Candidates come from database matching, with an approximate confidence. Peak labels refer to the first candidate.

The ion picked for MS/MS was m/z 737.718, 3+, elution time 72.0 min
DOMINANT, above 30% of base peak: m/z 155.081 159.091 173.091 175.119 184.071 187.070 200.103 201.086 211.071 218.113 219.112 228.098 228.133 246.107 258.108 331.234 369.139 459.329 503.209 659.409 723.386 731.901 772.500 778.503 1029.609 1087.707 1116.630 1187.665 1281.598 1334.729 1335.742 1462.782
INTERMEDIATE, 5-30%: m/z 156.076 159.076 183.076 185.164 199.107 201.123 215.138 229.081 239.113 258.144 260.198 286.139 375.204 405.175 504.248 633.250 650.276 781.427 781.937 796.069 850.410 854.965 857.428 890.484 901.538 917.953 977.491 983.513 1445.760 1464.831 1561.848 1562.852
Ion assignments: 260.198 y2, 331.234 y3, 459.329 y4, 659.409 y6, 772.500 y7, 901.538 y8, 1029.609 y9, 1116.630 y10, 1187.665 y11, 1334.729 y12, 1462.782 y13, 731.901 y13++, 1561.848 y14, 781.427 y14++, 854.965 y15++, 890.484 y16++, 983.513 y17++, 246.107 b3, 503.209 b5, 650.276 b6, 1445.760 y13-NH3, 723.386 y13-NH3++, 228.098 b3-H2O, 218.113 a3, 375.204 int(FVQ), 405.175 int(E[Carbamidomethyl]AF), 504.248 int(E[Carbamidomethyl]AFV), 1335.742 y12 isotope, 1562.852 y14 isotope
Putative peptide: STGE[Carbamidomethyl]AFVQFASQEIAEKALK
ID confidence: very low
Competing matches: [Carbamidomethyl]-STGEAFVQFASQEIAEKALK - very low
Neutral mass: 2210.132 Da

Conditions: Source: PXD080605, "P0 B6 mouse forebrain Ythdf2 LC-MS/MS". The sample was taken from Mus musculus. Conditions of this sample: strain: C57BL/6; material: forebrain; time: postnatal day 0; genotype: wild type; treatment: Ythdf2 antibody pull-down; extract: co-immunoprecipitation, in-gel digest. Digestion protease: trypsin. The instrument was Q Exactive Plus, and the fragmentation method was HCD.